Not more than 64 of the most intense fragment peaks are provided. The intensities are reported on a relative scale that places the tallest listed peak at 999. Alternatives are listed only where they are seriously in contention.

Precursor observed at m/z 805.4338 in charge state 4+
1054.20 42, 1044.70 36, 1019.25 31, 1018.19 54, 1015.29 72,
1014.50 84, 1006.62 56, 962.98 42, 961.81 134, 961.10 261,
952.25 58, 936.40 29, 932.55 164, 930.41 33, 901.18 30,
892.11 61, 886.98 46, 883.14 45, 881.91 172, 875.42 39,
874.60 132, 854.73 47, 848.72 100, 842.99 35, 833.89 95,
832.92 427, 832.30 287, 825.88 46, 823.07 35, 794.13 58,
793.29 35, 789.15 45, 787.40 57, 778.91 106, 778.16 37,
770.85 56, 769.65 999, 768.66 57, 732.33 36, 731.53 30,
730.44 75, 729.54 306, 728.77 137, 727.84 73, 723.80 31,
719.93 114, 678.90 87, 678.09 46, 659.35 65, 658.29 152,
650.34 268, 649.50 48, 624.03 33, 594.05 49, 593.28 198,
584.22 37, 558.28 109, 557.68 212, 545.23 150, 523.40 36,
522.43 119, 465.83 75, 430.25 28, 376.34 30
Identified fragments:
545.23	y5
658.29	y6
729.54	y7
1014.50	y10
832.92	y16++
881.91	y17++
961.10	y19++
930.41	b7
522.43	b8++
874.60	b16-H2O++
659.35	y6 iso1
730.44	y7 iso1
Top hit: (tmt)-ASPMENALAAIGTVPLPGWVN(deam)GLAISPDAR
Match probability: 0.75
Runners-up: something else (0.25)
Measured neutral mass: 3217.706 Da

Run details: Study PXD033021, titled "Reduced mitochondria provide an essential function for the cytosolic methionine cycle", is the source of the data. The sample is from Paratrimastix pyriformis. Sample conditions: material: cells; tmt channels: differential centrifugation subcellular fractions (LOPIT). Proteins were proteolysed with trypsin. Instrument and fragmentation method: Orbitrap Fusion, CID. The fragment scans are low resolution (about ±0.5 m/z).